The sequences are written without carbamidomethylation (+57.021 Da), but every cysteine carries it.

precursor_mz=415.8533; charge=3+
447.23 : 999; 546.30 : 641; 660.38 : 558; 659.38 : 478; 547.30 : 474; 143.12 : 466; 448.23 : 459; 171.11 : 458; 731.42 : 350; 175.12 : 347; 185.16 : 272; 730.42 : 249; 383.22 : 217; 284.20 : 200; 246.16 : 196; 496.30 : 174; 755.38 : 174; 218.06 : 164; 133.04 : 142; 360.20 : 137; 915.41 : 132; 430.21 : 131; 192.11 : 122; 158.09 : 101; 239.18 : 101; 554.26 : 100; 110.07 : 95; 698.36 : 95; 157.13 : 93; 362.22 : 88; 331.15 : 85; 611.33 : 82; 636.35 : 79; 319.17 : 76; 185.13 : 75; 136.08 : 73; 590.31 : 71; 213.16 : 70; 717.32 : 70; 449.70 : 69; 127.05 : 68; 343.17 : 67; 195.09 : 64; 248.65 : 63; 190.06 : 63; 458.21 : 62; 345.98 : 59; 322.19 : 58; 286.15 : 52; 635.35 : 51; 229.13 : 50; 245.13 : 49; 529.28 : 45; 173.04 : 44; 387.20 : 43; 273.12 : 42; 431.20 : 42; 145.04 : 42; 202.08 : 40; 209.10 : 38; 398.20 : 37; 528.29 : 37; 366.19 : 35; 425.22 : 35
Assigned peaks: [(175.12, "y1"), (246.16, "y2"), (383.22, "y3"), (192.11, "y3++"), (496.30, "y4"), (248.65, "y4++"), (611.33, "y5"), (698.36, "y6"), (755.38, "y7"), (915.41, "y8"), (458.21, "y8++"), (218.06, "b2"), (331.15, "b3"), (158.09, "y1-NH3"), (229.13, "y2-NH3"), (366.19, "y3-NH3"), (449.70, "y8-NH3++"), (133.04, "a1"), (190.06, "a2"), (322.19, "internal-LHA"), (110.07, "H immonium")]
Best match: CGICGSDLHAR
Reliability: confident, 99%
Close rivals: n/a
Elemental formula: C48H80N18O17S2
Calculated mass: 1244.5390 Da
Intensity explained: 25%
Backbone bonds with an ion: 9 of 10
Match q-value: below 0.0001
Measured neutral mass: 1244.538 Da
Apparently also in the isolation window: VALVSGGAR (2+, m/z 415.25): b2 171.11, b3 284.20, y4 360.20, y5 447.23, y6 546.30, y7 659.38, y8 730.42

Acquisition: The material is from Mycobacterium tuberculosis H37Rv. Proteins were proteolysed with trypsin. Instrument of acquisition: Orbitrap Eclipse.